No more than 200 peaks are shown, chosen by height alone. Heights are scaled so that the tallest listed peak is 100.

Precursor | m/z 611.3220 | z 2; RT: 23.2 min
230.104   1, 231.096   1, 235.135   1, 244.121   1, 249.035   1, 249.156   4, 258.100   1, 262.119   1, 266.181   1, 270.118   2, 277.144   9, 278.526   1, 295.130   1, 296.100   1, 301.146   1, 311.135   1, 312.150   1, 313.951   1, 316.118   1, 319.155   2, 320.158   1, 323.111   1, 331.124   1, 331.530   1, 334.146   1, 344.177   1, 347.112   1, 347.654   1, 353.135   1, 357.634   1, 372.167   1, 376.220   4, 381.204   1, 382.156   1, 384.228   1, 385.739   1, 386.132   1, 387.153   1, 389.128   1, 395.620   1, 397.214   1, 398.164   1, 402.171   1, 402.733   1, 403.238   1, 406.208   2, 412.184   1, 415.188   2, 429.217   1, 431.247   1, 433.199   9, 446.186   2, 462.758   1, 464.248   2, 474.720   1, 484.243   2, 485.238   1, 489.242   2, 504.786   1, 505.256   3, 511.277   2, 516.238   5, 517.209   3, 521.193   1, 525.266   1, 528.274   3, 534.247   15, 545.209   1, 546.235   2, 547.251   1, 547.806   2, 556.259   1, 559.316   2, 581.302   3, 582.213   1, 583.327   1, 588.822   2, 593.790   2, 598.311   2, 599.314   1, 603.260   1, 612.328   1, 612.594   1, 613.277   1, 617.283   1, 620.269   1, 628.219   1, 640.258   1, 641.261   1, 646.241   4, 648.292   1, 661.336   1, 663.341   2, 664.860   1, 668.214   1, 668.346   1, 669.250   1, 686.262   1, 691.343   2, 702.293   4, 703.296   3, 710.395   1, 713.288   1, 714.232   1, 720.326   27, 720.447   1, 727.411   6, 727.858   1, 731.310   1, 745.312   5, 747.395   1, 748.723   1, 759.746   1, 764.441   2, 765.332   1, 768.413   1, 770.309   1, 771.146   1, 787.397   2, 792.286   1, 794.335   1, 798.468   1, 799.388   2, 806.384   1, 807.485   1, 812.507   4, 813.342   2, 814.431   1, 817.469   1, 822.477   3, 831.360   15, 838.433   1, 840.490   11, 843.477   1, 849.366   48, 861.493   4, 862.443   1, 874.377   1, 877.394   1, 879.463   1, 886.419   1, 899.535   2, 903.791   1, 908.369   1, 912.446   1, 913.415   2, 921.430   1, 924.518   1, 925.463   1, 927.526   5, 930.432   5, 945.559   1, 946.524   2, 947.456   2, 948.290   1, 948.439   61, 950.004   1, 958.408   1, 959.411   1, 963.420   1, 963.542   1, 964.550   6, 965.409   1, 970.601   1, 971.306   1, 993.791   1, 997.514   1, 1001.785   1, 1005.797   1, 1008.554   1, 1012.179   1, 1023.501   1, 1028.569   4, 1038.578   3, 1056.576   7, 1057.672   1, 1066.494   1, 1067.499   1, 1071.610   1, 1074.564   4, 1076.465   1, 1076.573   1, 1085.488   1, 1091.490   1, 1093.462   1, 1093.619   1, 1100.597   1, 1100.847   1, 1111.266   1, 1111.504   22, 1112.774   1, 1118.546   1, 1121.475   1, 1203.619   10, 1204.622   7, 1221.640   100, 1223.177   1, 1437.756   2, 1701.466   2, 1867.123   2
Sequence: EELRAKLSEF - fairly high
Molecular formula: C54H88N14O18
Theoretical neutral mass: 1220.6401 Da
Error: -8.7 ppm
Share of listed intensity explained: 28%
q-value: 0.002
Organism: Homo sapiens
Residues whose order the peaks leave open: A5-K6
Peak assignments:
precursor	1221.640
b7	840.490
b9	1056.576
b6	727.411
b8	927.526
a9	1028.569
a7	812.507
y9-H2O	1074.564
b5-H2O	581.302
b9-H2O	1038.578
b7-H2O	822.477
b4	528.274
y8-NH3	946.524
a8	899.535
b6-NH3	710.395
y2	295.130
y8	963.542
b3	372.167
y8-H2O	945.559
y3	382.156
a2	231.096
a3	344.177

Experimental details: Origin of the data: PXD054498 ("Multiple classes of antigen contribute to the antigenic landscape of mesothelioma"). The sample material stems from Homo sapiens. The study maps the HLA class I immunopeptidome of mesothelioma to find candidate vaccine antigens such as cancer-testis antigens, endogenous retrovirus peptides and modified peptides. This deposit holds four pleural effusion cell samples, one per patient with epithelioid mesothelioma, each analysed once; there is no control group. Experimental condition: material: pleural effusion cells; clinical group: epithelioid malignant pleural mesothelioma; extract: HLA class I peptides (W6/32 immunoprecipitation). Keep in mind that nobody digested this sample with a protease before measuring it. Instrument of acquisition: Bruker Daltonics timsTOF series.